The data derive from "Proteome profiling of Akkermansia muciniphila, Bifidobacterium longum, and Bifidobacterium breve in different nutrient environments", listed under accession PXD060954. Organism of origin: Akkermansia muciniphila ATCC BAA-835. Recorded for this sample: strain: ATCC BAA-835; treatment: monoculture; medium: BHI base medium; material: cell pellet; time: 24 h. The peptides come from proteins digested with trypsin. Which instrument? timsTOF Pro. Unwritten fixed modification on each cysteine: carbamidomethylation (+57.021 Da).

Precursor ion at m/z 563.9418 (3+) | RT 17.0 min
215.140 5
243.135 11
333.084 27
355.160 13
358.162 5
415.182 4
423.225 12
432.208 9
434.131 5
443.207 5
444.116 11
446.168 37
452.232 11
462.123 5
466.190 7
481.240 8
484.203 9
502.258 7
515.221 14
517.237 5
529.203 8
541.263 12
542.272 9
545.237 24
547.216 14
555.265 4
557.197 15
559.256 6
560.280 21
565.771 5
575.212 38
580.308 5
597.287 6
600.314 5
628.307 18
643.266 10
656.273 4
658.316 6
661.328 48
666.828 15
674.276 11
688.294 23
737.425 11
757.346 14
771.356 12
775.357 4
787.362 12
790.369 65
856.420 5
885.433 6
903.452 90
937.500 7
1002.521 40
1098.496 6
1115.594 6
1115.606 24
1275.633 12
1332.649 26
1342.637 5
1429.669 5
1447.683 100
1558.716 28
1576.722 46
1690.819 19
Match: LEDGCLVLETHFEK [99%]
Elemental formula: C74H116N18O25S; Theoretical neutral mass: 1688.8080 Da; Explained intensity: 73%; Cleavages seen: 11 of 13; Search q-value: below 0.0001; Source protein: Glucan endo-1,3-beta-D-glucosidase (Amuc_0724, B2UQ26); Species: Akkermansia muciniphila; Neutral mass: 1688.804 Da; Residues the ladder does not order: F12-K14
Peak annotations: {"423.225": "y3+", "560.280": "y4+", "661.328": "y5+", "790.369": "y6+", "903.452": "y7+", "452.232": "y7++", "1002.521": "y8+", "1115.606": "y9+", "1275.633": "y10+", "1332.649": "y11+", "666.828": "y11++", "1447.683": "y12+", "1576.722": "y13+", "243.135": "b2+", "358.162": "b3+", "415.182": "b4+", "575.212": "b5+", "688.294": "b6+", "787.362": "b7+", "542.272": "y4-H2O+", "885.433": "y7-H2O+", "658.316": "y11-NH3++", "1429.669": "y12-H2O+", "1558.716": "y13-H2O+", "557.197": "b5-H2O+", "215.140": "a2+", "547.216": "a5+", "333.084": "internal-DGC", "446.168": "internal-DGCL", "481.240": "internal-LETH", "515.221": "internal-ETHF"}